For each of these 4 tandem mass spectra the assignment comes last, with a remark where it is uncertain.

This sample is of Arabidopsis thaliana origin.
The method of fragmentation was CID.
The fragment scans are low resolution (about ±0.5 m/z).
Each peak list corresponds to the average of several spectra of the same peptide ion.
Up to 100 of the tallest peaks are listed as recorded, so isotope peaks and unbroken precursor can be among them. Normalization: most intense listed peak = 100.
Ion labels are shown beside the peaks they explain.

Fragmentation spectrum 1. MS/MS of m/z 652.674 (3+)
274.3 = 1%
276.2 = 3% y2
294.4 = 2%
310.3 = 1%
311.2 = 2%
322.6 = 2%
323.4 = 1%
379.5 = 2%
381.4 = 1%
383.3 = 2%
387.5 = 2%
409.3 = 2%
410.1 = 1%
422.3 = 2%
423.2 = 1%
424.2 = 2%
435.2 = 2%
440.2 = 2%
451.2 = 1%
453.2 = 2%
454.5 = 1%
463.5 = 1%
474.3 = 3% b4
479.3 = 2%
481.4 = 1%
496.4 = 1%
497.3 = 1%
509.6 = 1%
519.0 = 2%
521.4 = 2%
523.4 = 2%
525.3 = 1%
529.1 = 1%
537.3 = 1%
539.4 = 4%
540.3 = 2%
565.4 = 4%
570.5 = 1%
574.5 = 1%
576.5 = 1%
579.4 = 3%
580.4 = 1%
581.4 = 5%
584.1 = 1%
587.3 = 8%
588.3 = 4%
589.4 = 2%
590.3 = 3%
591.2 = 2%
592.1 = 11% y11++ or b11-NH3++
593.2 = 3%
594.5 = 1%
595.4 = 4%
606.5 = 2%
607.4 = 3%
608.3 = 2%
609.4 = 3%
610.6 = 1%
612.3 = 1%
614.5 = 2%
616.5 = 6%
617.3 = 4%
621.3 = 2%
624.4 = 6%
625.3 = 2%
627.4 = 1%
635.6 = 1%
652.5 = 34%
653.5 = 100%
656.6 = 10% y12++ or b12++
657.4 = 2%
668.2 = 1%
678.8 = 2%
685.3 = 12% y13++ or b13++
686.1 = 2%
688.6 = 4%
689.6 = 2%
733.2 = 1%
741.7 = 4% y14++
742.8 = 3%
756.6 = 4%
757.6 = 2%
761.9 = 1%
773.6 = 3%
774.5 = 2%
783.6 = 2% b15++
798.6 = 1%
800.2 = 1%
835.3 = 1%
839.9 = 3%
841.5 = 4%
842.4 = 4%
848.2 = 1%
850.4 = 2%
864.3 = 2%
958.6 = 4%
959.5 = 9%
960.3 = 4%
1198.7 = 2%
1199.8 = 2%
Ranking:
  IFNVLGEPVDN[+0.9840]LGPVDTR (prob. 75%)
  IFN[+0.9840]VLGEPVDNLGPVDTR (prob. 25%)
These differ only in where the modification sits.
Protein match: ATP synthase subunit beta, chloroplastic (atpB, P19366)
Residues: 110-127

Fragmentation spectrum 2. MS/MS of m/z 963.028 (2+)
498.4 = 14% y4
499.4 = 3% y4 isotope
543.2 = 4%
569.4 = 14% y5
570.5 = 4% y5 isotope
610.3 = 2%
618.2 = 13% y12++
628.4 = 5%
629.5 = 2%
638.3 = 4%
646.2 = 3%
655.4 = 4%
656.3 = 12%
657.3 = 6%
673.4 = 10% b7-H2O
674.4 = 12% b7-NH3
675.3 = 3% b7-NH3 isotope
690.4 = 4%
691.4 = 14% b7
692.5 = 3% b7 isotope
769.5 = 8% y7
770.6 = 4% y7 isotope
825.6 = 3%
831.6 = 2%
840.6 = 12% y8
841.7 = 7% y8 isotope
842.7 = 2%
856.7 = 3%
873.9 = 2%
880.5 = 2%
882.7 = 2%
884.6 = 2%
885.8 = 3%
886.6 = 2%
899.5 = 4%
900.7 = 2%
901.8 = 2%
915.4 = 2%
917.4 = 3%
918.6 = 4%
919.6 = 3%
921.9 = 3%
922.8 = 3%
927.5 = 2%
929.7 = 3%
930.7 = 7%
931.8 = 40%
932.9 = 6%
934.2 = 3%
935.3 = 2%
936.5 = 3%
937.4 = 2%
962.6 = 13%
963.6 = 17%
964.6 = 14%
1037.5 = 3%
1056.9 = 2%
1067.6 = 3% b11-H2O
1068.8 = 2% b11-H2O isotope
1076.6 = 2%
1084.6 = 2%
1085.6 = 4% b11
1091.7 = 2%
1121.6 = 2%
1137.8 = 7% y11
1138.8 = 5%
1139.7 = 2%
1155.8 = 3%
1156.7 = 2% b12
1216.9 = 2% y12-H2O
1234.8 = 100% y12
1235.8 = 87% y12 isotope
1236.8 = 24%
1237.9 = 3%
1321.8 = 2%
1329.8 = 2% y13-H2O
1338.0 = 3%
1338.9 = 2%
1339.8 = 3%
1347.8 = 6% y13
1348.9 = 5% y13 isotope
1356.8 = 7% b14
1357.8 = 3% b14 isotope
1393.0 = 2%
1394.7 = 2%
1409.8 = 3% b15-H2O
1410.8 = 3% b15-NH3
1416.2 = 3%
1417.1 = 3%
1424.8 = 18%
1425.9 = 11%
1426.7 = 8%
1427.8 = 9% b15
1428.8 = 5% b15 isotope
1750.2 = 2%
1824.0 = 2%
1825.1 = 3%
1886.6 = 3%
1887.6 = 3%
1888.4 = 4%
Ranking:
  N[+0.9840]GFSGNLPPSIASLAPILR (prob. 75%)
  NGFSGN[+0.9840]LPPSIASLAPILR (prob. 15%)
These differ only in where the modification sits.

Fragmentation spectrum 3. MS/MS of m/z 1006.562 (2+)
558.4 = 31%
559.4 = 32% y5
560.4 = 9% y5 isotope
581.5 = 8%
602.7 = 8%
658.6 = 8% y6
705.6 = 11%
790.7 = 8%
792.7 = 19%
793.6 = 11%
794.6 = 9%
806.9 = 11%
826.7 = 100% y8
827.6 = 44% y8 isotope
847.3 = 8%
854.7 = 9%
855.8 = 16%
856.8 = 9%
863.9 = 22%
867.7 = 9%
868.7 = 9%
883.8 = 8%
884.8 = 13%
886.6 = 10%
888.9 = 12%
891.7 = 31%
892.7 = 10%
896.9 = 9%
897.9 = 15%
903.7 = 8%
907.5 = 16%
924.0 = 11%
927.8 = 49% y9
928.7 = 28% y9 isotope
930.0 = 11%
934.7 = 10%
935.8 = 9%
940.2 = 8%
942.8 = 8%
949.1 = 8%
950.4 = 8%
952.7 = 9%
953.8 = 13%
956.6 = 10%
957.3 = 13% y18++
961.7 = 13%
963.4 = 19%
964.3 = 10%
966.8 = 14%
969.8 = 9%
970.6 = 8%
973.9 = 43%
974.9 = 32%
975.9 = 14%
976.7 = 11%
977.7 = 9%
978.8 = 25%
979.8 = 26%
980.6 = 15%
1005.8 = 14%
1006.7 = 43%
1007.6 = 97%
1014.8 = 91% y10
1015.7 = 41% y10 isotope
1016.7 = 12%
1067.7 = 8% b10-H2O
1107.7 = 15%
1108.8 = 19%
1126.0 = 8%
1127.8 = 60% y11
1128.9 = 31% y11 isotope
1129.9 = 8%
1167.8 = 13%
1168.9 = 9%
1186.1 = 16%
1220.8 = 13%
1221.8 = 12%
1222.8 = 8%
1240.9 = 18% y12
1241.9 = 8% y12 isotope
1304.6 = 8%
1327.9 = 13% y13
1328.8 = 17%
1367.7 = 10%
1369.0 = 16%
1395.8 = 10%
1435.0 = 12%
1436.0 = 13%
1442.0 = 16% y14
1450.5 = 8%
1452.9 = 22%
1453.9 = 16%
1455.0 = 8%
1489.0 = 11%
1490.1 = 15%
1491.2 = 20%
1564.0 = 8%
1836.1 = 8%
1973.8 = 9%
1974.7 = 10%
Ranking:
  VWVGQ[+0.9840]NSLLSTPAVSAIIR (prob. 85%)
  VWVGQN[+0.9840]SLLSTPAVSAIIR (prob. 15%)
These differ only in where the modification sits.
Calculated mass: 2011.1102 Da
Intensity explained: 32%
Protein match: Probable phosphoglucomutase, cytoplasmic 2 (At1g70730, Q9SGC1)
Residues: 87-105

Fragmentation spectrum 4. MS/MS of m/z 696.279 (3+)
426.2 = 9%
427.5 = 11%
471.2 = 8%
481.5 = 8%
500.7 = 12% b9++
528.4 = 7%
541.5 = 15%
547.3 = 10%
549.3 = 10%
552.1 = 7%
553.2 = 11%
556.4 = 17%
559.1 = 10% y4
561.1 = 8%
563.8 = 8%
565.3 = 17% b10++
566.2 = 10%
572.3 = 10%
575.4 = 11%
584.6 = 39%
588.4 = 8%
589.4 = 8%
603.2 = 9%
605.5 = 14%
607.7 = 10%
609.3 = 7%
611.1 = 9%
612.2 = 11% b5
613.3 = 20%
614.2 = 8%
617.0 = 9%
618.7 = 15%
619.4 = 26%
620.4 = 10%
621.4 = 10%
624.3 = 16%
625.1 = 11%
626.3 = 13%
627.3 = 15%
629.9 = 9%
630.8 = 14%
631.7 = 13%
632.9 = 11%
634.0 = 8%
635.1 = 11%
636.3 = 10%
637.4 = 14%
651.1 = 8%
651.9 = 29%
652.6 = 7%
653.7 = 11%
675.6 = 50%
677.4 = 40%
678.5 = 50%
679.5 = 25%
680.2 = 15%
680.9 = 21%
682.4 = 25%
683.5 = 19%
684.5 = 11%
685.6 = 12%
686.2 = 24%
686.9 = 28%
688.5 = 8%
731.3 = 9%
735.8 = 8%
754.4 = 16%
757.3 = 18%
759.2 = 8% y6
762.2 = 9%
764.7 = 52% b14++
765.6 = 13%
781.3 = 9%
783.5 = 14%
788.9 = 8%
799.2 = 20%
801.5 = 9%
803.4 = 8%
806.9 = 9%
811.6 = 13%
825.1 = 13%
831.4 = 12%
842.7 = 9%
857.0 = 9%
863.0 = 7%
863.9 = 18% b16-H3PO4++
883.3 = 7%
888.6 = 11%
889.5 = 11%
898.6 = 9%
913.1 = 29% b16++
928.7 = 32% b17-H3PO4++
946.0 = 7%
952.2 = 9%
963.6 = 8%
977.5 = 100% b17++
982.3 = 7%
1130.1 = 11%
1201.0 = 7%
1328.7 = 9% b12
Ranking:
  [+28.0313]-LLEDIGDESEAQAES[+79.9663]EED (prob. 90%)
Calculated mass: 2085.8151 Da
Intensity explained: 20%
Protein match: Golgin candidate 6 (GC6, B0F9L4)
Residues: 897-914